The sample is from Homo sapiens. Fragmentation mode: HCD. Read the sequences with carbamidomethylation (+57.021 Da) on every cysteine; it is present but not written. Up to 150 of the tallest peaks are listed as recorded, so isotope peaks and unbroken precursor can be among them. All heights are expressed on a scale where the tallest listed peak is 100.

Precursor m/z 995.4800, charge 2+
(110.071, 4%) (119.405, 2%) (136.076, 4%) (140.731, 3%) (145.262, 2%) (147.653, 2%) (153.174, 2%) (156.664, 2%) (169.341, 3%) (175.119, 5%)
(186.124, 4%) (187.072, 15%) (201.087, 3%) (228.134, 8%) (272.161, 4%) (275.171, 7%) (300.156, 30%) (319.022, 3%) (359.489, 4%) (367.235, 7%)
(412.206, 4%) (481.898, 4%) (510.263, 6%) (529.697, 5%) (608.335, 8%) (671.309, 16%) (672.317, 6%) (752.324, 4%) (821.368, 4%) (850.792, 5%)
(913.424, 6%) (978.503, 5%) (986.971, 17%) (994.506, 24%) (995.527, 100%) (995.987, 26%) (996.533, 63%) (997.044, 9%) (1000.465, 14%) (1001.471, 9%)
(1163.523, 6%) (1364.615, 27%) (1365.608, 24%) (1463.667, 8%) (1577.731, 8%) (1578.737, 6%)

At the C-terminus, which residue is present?
K, lysine.

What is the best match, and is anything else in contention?
* EGLINVSNYSLESGHDQK | near certain

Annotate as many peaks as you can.
y2+	275.17
y6+	671.31
y8+	913.42
y9+	1000.47
y10+	1163.52
y12+	1364.62
y13+	1463.67
y14+	1577.73
b2+	187.07
b3+	300.16
b5-NH3+	510.26
b6-H2O+	608.34
a3+	272.16
p-NH3++	986.97
IN internal	228.13
immonium H	110.07
immonium Y	136.08
y6+ isotope	672.32
y9+ isotope	1001.47
y12+ isotope	1365.61
y14+ isotope	1578.74

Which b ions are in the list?
b2 and b3.

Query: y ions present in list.
y2, y6, y8, y9, y10, y12, y13 and y14.

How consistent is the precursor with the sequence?
Compared with the calculated m/z (995.4793), the error amounts to +0.8 ppm.